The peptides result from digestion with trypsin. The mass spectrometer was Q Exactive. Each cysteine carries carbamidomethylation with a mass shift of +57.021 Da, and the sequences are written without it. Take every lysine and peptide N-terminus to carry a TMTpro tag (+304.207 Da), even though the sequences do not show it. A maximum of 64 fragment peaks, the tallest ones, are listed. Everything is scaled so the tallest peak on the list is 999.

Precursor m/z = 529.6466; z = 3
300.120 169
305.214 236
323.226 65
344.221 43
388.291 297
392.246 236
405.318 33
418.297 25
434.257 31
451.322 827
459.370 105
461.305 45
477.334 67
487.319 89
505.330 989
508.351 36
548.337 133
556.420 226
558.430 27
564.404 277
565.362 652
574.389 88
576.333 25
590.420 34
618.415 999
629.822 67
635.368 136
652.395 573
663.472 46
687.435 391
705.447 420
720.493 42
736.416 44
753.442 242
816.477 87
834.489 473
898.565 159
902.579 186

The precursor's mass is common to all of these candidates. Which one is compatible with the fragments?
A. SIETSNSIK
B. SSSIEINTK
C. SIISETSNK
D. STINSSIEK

SIISETSNK, candidate C. Matches among the b and y ions: 4 for A, 2 for B, 9 for C and 3 for D.

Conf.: 0.99
Fragment ions: intact tag 305.214; b1 392.246; y1 451.322; a2 477.334; b2-H2O 487.319; b2 505.330; y2-NH3 548.337; y2 565.362; a3 590.420; b3 618.415; y3-NH3 635.368; y3 652.395; b4-H2O 687.435; b4 705.447; y4-NH3 736.416; y4 753.442; b5-H2O 816.477; b5 834.489